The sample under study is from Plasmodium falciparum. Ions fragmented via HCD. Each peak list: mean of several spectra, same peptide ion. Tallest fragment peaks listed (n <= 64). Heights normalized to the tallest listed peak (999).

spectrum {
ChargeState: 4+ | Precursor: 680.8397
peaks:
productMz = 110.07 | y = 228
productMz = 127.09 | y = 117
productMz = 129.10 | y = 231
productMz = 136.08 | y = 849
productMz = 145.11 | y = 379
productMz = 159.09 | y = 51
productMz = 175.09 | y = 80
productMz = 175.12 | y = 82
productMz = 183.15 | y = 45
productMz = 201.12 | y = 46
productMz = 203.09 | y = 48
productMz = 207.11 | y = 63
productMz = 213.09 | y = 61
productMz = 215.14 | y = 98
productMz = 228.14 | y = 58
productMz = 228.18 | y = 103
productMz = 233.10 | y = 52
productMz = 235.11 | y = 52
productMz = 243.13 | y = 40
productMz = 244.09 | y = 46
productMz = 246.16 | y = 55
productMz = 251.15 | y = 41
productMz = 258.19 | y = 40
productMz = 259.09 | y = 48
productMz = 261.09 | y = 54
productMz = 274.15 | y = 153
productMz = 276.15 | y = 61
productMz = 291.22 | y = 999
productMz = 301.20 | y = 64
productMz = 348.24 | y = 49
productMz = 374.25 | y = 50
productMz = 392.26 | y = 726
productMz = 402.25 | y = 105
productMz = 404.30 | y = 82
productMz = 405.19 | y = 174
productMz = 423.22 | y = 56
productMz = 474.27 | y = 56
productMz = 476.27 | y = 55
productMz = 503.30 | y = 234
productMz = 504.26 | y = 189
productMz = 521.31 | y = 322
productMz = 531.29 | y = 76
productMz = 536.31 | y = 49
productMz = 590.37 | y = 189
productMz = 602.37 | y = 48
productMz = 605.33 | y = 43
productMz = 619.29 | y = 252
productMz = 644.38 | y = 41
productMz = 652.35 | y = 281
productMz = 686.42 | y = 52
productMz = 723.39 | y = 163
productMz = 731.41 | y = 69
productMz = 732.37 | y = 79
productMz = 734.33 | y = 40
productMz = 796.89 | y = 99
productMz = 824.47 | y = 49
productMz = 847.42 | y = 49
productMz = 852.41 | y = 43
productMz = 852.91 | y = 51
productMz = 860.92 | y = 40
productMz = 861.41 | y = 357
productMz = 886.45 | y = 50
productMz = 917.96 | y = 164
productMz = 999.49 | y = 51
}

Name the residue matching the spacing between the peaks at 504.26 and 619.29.
They sit 115.03 apart, and that matches aspartate (D) (residue mass 115.03).

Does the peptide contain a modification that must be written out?
Yes. Modification list: an iTRAQ 4-plex tag on the N-terminus, an iTRAQ 4-plex tag on K10 and an iTRAQ 4-plex tag on K19.

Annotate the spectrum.
ion	m/z
y1 +K[+144.1021]	291.22
y2 +T	392.26
y3 +E	521.31
y4 +M	652.35
y5 +A	723.39
y6 +Y	886.45
b1 +[+144.1021]-E	274.15
b2 +M	405.19
b3 +V	504.26
b4 +D	619.29
b10++	732.37
b11++ +E	796.89
b12++ +E	861.41
b13++ +L	917.96
y2-H2O	374.25
y3-H2O	503.30
b12-H2O++	852.41
b12-NH3++	852.91
a1	246.16
a3	476.27
internal AM-CO	175.09
internal TV	201.12
internal AM	203.09
internal YA-CO	207.11
internal EL-CO	215.14
internal ME-CO	233.10
internal YA	235.11
internal EL	243.13
internal NE	244.09
internal EE	259.09
internal ME	261.09
internal K[+144.1021]E	402.25
internal K[+144.1021]EE	531.29
internal ETVK[+144.1021]	602.37
internal K[+144.1021]EEL	644.38
immonium Y	136.08
intact tag	145.11

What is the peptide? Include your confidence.
1) [+144.1021]-EMVDNEETVK[+144.1021]EELYAMETK[+144.1021] - 99%

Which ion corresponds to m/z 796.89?
m/z: 796.89 | Ion: b11++ | Description: the first 11 residues (EMVDNEETVKE), charge 2+